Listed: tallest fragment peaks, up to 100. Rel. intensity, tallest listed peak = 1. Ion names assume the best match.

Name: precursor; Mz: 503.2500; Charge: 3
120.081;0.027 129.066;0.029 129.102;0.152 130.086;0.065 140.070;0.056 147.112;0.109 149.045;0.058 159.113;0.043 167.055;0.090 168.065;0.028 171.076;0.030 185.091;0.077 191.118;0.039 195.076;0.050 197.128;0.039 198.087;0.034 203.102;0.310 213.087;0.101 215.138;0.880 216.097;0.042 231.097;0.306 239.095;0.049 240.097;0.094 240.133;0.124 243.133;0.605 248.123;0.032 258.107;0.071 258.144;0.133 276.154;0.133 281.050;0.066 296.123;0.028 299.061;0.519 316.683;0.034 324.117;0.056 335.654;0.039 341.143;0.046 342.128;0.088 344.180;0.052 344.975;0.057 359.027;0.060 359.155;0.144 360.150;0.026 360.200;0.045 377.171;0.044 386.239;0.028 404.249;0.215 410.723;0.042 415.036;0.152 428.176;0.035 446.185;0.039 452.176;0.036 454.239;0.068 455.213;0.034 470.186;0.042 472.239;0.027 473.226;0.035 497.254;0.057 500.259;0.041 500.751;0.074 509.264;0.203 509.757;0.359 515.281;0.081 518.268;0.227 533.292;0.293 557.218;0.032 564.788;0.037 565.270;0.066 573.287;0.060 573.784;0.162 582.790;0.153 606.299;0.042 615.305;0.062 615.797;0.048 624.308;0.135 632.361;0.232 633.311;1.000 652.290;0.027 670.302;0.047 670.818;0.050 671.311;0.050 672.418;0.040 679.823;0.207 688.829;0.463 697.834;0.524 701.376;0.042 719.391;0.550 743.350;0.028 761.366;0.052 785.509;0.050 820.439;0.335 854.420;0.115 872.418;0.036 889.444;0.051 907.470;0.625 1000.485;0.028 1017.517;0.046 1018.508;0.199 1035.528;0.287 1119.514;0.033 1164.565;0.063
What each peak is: y1 +K at 147.112 | y2 +E at 276.154 | y3 +K at 404.249 | y4 +E at 533.292 | y5 +V at 632.361 | y5^2 at 316.683 | y6 +S at 719.391 | y6^2 at 360.200 | y7 +T at 820.439 | y7^2 at 410.723 | y8 +S at 907.470 | y8^2 at 454.239 | y9 +Q at 1035.528 | y9^2 at 518.268 | y10 +E at 1164.565 | y10^2 at 582.790 | y11^2 +T at 633.311 | y12^2 +E at 697.834 | b2 +IE at 243.133 | b3 +T at 344.180 | b4 +E at 473.226 | y1-H2O at 129.102 | y1-NH3 at 130.086 | y2-H2O at 258.144 | y3-H2O at 386.239 | y4-H2O at 515.281 | y6-H2O at 701.376 | y9-H2O at 1017.517 | y9-NH3 at 1018.508 | y9-H2O^2 at 509.264 | y9-NH3^2 at 509.757 | y10-H2O^2 at 573.784 | y11-H2O^2 at 624.308 | y12-H2O^2 at 688.829 | b4-H2O at 455.213 | b6-H2O at 670.302 | a2 at 215.138 | parent-H2O^3 at 497.254 | QS-H2O internal at 198.087 | ET-CO internal at 203.102 | ET-H2O internal at 213.087 | QS internal at 216.097 | ET internal at 231.097 | EQ-H2O internal at 240.097 | EQ internal at 258.107 | TEQ-H2O internal at 341.143 | TEQ internal at 359.155 | TEQS internal at 446.185
Candidate peptides:
1. IETEQSTSVEKEK: 90%
PTMs: none; Theoretical neutral mass: 1506.7413 Da; Mass error: -8.7 ppm; Explained intensity: 75%; Measured neutral mass: 1506.728 Da; Residues the ladder does not order: none

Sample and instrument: Sample species: Homo sapiens. Proteolytic enzyme: trypsin. Fragmentation by HCD.